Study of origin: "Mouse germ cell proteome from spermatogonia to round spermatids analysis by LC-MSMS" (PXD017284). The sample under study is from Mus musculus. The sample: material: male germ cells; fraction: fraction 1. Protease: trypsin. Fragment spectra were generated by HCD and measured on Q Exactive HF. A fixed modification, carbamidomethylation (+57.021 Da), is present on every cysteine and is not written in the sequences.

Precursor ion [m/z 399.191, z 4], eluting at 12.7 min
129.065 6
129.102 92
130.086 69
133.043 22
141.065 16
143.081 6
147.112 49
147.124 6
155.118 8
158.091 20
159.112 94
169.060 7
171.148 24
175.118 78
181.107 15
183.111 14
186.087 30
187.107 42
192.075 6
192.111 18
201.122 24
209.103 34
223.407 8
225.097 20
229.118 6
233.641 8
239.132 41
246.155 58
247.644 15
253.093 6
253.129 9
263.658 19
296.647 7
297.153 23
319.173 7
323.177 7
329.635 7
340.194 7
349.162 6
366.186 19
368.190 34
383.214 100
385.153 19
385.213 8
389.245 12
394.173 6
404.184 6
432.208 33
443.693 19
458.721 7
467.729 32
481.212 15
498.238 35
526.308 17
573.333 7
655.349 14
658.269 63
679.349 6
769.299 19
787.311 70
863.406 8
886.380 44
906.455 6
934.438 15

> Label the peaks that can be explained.
175.118 y1 +R | 246.155 y2 +A | 383.214 y3 +H | 192.111 y3++ | 498.238 y4 +D | 658.269 y5 +C | 329.635 y5++ | 787.311 y6 +E | 886.380 y7 +V | 443.693 y7++ | 385.213 b4 | 158.091 y1-NH3 | 366.186 y3-NH3 | 481.212 y4-NH3 | 769.299 y6-H2O | 385.153 y6-H2O++ | 183.111 b2-NH3 | 297.153 b3-NH3 | 368.190 b4-NH3 | 253.129 b5-NH3++ | 296.647 b6-NH3++ | 159.112 int. SV-CO | 181.107 int. AH-CO | 186.087 int. AN | 187.107 int. SV | 201.122 int. VE-CO | 209.103 int. AH | 225.097 int. HS | 229.118 int. VE | 253.093 int. DH | 133.043 immonium C(cam)

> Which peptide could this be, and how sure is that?
KANAHSVVECDHAR
Chance of being right: 0.99
Not ruled out: nothing close

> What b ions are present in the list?
b4.

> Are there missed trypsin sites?
1, namely after K1.

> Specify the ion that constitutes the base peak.
Ion y3 is the peak at m/z 383.214: the last 3 residues (HAR), charge 1+.

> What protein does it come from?
Kinesin-like protein KIF11 (Kif11, Q6P9P6), residues 33 to 46.